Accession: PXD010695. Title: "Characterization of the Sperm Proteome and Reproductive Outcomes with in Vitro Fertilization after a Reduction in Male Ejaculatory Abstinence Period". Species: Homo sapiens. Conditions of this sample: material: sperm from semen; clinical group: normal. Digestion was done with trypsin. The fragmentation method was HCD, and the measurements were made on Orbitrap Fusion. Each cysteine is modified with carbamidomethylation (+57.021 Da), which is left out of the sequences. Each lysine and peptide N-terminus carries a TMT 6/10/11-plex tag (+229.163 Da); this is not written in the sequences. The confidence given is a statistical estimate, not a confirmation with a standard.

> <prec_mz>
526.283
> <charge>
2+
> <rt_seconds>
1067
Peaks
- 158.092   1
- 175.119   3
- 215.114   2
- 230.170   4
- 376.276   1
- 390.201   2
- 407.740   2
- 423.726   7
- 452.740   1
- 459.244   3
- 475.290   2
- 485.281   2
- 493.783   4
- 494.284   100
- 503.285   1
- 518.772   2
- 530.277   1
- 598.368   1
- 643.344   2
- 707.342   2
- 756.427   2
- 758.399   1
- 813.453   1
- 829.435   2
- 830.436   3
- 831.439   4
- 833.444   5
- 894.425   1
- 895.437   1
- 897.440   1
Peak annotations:
494.284 → precursor-CH4SO++
230.170 → whole tag
175.119 → y1+
643.344 → b4-CH4SO+
756.427 → b5-CH4SO+
215.114 → y2-NH3+
475.290 → a2+
390.201 → b1+
707.342 → b4+
485.281 → b2-H2O+
503.285 → b2+
158.092 → y1-NH3+
813.453 → b6-CH4SO+
598.368 → y6-CH4SO+
Ranked matches: {"CLM[Oxidation]GLGR": "90%"}
Mods: oxidation on M3 | Formula: C40[13C]4H79N12[15N]O12S2 | Intensity explained: 75% | Protein match: Beta-defensin 129 (DEFB129, Q9H1M3) | Species: Homo sapiens | Precursor neutral mass: 1050.551 Da